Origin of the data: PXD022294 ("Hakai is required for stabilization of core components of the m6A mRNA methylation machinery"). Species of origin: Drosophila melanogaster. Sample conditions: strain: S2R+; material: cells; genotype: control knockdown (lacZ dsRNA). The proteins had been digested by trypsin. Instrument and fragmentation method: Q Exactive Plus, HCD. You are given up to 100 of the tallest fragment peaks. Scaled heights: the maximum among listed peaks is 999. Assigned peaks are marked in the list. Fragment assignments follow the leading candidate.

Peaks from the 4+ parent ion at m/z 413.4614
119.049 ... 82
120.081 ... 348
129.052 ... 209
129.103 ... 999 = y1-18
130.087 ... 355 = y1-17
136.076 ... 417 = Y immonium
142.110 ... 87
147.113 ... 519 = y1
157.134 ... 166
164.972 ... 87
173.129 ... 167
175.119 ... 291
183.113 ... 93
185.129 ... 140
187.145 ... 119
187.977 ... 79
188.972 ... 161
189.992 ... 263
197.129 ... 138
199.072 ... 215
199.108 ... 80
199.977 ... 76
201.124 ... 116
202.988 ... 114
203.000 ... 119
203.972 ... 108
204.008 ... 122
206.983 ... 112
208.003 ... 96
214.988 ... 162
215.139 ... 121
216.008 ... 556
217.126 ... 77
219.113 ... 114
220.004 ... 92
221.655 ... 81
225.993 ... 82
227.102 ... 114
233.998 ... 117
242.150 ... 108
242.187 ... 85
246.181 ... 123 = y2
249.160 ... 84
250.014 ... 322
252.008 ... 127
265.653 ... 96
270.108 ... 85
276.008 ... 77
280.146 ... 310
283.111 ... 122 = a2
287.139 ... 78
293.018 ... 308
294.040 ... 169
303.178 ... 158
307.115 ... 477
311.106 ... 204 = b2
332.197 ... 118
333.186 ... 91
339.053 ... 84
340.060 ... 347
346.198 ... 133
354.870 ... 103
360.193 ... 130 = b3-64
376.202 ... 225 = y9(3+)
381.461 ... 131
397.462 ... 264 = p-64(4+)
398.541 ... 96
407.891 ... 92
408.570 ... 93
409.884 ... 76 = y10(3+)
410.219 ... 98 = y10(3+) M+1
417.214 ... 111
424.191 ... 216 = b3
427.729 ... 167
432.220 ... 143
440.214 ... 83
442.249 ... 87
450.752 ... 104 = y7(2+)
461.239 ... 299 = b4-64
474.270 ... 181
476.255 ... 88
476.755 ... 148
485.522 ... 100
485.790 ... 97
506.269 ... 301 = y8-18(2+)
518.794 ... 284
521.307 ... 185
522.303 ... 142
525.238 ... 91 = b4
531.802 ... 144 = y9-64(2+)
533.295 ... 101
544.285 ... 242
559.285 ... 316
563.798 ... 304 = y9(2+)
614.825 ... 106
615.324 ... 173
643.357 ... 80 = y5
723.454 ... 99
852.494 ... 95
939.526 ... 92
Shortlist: {"M[Oxidation]YLTPEEKHM[Oxidation]LVK": "99%"}
Mods: oxidation on M1 and oxidation on M10; Elemental formula: C73H119N17O22S2; Calculated mass: 1649.8157 Da; Error: +0.5 ppm; Matched intensity: 30%; Residues the ladder does not order: M1-Y2, P5-E6, E7-K8, H9-L11